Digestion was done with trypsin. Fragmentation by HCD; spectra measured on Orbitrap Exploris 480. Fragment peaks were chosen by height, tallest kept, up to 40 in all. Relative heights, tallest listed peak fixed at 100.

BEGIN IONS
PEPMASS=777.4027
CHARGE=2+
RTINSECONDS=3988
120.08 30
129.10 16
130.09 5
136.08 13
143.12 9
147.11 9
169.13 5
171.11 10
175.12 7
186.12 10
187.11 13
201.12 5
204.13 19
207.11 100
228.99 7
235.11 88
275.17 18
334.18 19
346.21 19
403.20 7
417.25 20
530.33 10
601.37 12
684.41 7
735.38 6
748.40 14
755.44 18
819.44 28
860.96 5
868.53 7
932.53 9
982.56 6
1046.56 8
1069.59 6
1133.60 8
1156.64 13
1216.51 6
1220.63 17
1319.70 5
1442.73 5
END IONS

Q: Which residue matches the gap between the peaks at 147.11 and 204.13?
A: Spacing 57.02 -> glycine (G), residue mass 57.02.

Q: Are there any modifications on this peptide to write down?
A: Yes. Mods: oxidation on M9.

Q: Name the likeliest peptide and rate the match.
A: SFVSSNLAM[+15.9949]ALAAAGK
Est. probability: 0.99

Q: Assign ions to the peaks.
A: imm F 120.08 | y1-H2O 129.10 | y1-NH3 130.09 | y1 147.11 | y2-H2O 186.12 | y2-NH3 187.11 | y2 204.13 | a2 207.11 | b2 235.11 | y3 275.17 | b3 334.18 | y4 346.21 | b4-H2O 403.20 | y5 417.25 | y6 530.33 | y7 601.37 | y8-CH4SO 684.41 | y8 748.40 | y9-CH4SO 755.44 | y9 819.44 | y10 932.53 | y11-CH4SO 982.56 | y11 1046.56 | y12 1133.60 | y13-CH4SO 1156.64 | y13 1220.63 | y14 1319.70

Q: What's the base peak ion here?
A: m/z 207.11, ion a2, the first 2 residues (SF), charge 1+, minus CO.

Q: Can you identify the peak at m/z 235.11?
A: The peak at m/z 235.11 belongs to b2, i.e. the first 2 residues (SF), charge 1+.

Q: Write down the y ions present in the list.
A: y1, y2, y3, y4, y5, y6, y7, y8, y9, y10, y11, y12, y13 and y14.

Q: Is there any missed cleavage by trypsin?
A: It has none.